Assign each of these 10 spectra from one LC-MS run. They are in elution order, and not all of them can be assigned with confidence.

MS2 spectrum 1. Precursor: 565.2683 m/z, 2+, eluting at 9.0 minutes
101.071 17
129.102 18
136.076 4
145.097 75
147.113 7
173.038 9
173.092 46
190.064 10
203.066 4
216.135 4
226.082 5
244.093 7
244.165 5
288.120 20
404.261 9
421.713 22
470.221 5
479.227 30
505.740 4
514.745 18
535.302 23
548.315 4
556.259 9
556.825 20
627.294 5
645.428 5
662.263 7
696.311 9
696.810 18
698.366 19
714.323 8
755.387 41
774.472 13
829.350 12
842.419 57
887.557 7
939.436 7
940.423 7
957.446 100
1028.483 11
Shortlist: {"TADSGYMTRK": "very strong, 99%"}
Elemental formula: C46H76N14O17S | Mass error: -1.2 ppm | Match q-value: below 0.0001 | Neutral mass: 1128.522 Da | Stretches of unproven order: T8-R9
Assignments: {"y1-18": 129.102, "imm Y": 136.076, "a2": 145.097, "y1": 147.113, "b2": 173.092, "internal DS": 203.066, "b3": 288.120, "y3": 404.261, "y7^2": 421.713, "y8-18^2": 470.221, "y8^2": 479.227, "y9-18^2": 505.740, "y9^2": 514.745, "y4": 535.302, "prec-18^2": 556.259, "y5": 698.366, "y6": 755.387, "y7": 842.419, "y8-18": 939.436, "y8-17": 940.423, "y8": 957.446, "y9": 1028.483}

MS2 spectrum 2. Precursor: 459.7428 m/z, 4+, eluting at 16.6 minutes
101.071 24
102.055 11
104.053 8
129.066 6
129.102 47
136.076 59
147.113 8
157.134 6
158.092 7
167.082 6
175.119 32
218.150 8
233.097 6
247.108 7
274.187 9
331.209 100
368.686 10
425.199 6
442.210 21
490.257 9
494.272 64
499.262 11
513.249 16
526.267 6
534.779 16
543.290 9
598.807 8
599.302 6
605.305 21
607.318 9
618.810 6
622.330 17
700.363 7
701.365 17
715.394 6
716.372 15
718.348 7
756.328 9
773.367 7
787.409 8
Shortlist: {"EMKAANEKLAQQYGVR": "strong, 90%"}
Elemental formula: C78H130N24O25S | Mass error: +3.3 ppm | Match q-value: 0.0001 | Neutral mass: 1834.942 Da | Stretches of unproven order: E1-Q11
Assignments: {"imm Q": 101.071, "a1": 102.055, "imm M": 104.053, "imm Y": 136.076, "y1-17": 158.092, "y1": 175.119, "a2": 233.097, "y2": 274.187, "y3": 331.209, "b4-18": 442.210, "y4": 494.272, "b9-18^2": 499.262, "b5-18": 513.249, "b10-18^2": 534.779, "b11-18^2": 598.807, "b11-17^2": 599.302, "y5-17": 605.305, "y5": 622.330, "b7-18": 756.328, "b14-17^2": 773.367}

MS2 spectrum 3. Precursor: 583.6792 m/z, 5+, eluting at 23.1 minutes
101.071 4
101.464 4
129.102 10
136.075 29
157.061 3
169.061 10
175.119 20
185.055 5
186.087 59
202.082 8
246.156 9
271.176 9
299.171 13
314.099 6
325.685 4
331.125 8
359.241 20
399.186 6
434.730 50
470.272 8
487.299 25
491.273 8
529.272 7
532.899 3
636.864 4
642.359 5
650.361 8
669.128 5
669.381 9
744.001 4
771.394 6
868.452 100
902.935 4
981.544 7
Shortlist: {"SNEINLQEFKM(ox)HEKDSGSSSYQIAR": "strong, 90%"}
Elemental formula: C122H192N36O45S | Mass error: +1.1 ppm | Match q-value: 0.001 | Neutral mass: 2913.360 Da | Stretches of unproven order: S1-N2, I4-S20
Assignments: {"imm Q": 101.071, "imm Y": 136.075, "y1": 175.119, "b2-17": 185.055, "b2": 202.082, "y2": 246.156, "b3-17": 314.099, "y5^2": 325.685, "b3": 331.125, "y3": 359.241, "y4-17": 470.272, "y4": 487.299, "y5": 650.361}
Likely co-fragmented peptide: GQIPELPQER, charge 2, m/z 583.81; its peaks: b2 186.087, b3 299.171, y4 529.272, y5 642.359, y7 868.452, y8 981.544

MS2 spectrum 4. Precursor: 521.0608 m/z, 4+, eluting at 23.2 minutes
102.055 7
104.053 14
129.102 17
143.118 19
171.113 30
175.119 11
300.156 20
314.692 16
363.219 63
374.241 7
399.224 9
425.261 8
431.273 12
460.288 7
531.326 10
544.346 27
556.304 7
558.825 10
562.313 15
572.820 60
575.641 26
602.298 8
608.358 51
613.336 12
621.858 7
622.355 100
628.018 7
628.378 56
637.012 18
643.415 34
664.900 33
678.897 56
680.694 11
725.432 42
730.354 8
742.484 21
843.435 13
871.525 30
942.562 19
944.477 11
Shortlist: {"NARHERVPLAVIPPATLAR": "strong, 90%"}
Elemental formula: C92H157N31O24 | Mass error: +5.9 ppm | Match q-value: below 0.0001 | Neutral mass: 2080.214 Da | Stretches of unproven order: N1-A10, T16-A18
Assignments: {"imm E": 102.055, "internal AV-28": 143.118, "internal AV": 171.113, "y1": 175.119, "y6^2": 314.692, "y7^2": 363.219, "y4": 460.288, "y5": 531.326, "b10^2": 572.820, "b11^2": 622.355, "y6": 628.378, "b12^2": 678.897, "y7": 725.432}

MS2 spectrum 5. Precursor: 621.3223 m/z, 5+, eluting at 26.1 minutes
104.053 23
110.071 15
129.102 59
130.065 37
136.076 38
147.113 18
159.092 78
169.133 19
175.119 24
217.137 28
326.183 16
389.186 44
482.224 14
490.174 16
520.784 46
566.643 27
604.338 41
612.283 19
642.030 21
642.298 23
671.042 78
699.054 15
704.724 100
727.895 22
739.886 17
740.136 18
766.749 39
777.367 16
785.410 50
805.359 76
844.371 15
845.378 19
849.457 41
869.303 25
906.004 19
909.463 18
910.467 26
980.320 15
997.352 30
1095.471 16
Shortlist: {"AQRDNGYWTSLLKDSQAKPERLNQQR": "strong, 90%"}
Elemental formula: C132H212N44O43 | Mass error: -0.1 ppm | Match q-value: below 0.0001 | Neutral mass: 3101.575 Da | Stretches of unproven order: A1-G6, S15-K18, P19-Q25
Assignments: {"imm Y": 136.076, "imm W": 159.092, "y1": 175.119, "y8^2": 520.784, "y14^3": 566.643, "y15^3": 604.338, "y16^3": 642.030, "b6": 642.298, "y17^3": 671.042, "y18^3": 704.724, "y12^2": 727.895, "y19^3": 766.749, "a7": 777.367, "y13^2": 785.410, "b7": 805.359, "y14^2": 849.457, "y15^2": 906.004}

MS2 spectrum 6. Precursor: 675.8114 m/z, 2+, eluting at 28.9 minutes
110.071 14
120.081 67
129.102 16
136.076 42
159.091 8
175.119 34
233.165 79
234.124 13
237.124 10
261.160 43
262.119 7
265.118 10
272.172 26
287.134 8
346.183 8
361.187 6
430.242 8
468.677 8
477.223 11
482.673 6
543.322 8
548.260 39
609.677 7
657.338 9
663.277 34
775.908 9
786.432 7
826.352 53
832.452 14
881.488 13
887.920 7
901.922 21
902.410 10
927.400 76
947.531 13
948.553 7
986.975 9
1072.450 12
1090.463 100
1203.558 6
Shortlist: {"FLYTYDAMGNR": "very strong, 99%"}
Elemental formula: C61H87N15O18S | Mass error: +0.6 ppm | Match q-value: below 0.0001 | Neutral mass: 1349.608 Da | Stretches of unproven order: F1-L2, Y5-D6, G9-N10
Assignments: {"imm F": 120.081, "imm Y": 136.076, "y1": 175.119, "a2": 233.165, "internal YT-28": 237.124, "b2": 261.160, "internal YT": 265.118, "y3": 346.183, "y4": 477.223, "y5": 548.260, "y7": 826.352, "y8": 927.400, "y9-18": 1072.450, "y9": 1090.463}

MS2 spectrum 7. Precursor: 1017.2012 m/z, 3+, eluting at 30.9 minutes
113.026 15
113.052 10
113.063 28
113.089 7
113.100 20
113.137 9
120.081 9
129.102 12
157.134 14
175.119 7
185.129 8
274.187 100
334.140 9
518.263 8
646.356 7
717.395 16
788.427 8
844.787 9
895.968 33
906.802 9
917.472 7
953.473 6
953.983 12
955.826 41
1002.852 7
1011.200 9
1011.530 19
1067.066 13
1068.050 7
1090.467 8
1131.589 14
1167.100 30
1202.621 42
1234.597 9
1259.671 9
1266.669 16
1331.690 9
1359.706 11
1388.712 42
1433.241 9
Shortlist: {"AIFGEKAAEVKDTSLRVPSGCTGIVMDVR": "strong, 90%"}
Elemental formula: C131H221N37O42S2 | Mass error: +2.7 ppm | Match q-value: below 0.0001 | Neutral mass: 3048.582 Da | Stretches of unproven order: A1-I2, G4-E5, V10-K11, T13-V17, P18-D27
Assignments: {"imm F": 120.081, "a2": 157.134, "y1": 175.119, "b2": 185.129, "y2": 274.187, "internal FGE": 334.140, "b5": 518.263, "b6": 646.356, "b7": 717.395, "b8": 788.427, "y17^2": 895.968, "y26^3": 906.802, "b9": 917.472, "y18^2": 953.473, "y27^3": 955.826, "prec-18^3": 1011.200, "prec-17^3": 1011.530, "y20^2": 1067.066, "y21^2": 1131.589, "y22^2": 1167.100, "y23^2": 1202.621, "y12": 1234.597, "b12": 1259.671, "y24^2": 1266.669, "y26^2": 1359.706, "b27^2": 1388.712, "y27^2": 1433.241}

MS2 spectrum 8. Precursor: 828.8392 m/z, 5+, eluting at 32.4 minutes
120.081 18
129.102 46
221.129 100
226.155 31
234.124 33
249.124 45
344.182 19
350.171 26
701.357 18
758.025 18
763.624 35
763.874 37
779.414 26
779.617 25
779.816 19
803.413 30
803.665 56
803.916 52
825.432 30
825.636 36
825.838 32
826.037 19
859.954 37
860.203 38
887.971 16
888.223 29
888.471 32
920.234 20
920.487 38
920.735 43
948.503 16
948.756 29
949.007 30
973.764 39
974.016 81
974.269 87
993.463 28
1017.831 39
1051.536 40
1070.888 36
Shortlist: {"TFTLELPKPPSGEKSAIELPSKSTYIFGKNSTDSNISR": "weak, 60%"}
Neutral mass: 4139.160 Da
Assignments: {"imm F": 120.081, "a2": 221.129, "b2": 249.124, "internal TLE": 344.182, "b3": 350.171, "y19^3": 701.357, "prec-17^5": 825.432, "prec-17^5 M+1": 825.636, "prec-17^5 M+2": 825.838, "prec-17^5 M+3": 826.037, "y9": 993.463, "y19^2": 1051.536, "y30^3": 1070.888}

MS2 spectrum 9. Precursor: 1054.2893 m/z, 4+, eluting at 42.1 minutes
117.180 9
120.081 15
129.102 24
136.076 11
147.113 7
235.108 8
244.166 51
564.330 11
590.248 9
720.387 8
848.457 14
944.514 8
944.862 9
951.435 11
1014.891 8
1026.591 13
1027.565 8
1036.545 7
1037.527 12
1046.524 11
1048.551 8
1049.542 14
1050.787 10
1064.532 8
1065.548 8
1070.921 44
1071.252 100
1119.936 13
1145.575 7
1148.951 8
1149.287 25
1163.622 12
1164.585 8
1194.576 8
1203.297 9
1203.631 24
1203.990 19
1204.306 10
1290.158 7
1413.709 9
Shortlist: {"FDPESFRGKVLIFTTAQSAKTLELDDNDNLQDTFIPK": "weak, 60%"}
Neutral mass: 4213.128 Da
Assignments: {"imm F": 120.081, "y1-18": 129.102, "y1": 147.113, "a2": 235.108, "y2": 244.166, "y6": 720.387, "y7": 848.457, "y8-17": 944.514, "b9-18": 1046.524, "b19^2": 1048.551, "b9": 1064.532, "b10-18": 1145.575, "y21-17^2": 1194.576}

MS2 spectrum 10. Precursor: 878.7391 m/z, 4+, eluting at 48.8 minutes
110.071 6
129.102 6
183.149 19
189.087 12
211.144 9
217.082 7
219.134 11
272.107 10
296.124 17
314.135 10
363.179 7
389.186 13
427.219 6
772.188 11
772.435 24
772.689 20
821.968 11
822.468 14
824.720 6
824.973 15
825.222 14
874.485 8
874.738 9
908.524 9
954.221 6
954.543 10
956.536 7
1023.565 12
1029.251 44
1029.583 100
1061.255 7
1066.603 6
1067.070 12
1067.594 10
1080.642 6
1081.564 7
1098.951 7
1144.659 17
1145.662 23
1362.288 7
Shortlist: {"DTPIPQHPNLWKAHRPTLESIAASIRHLLSI": "weak, 60%"}
Neutral mass: 3510.927 Da
Assignments: {"imm H": 110.071, "a2": 189.087, "b2": 217.082, "y2": 219.134, "b3-18": 296.124, "b3": 314.135, "internal PQH": 363.179, "b4": 427.219, "y29^4": 824.720, "y29^4 M+1": 824.973, "y29^4 M+2": 825.222, "prec-17^4": 874.485, "prec-17^4 M+1": 874.738, "y24^3": 908.524, "y25^3": 954.221, "y27^3": 1029.251, "y27^3 M+1": 1029.583, "y10": 1080.642, "y24^2": 1362.288}

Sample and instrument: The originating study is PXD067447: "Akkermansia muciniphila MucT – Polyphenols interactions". This one is from Akkermansia muciniphila ATCC BAA-835. Experimental condition: strain: MucT (ATCC BAA-835); material: cells; medium: basal medium; treatment: vehicle control; time: 21 h. Digestion was done with trypsin. MS2 spectra: HCD, acquired on Orbitrap Exploris 480.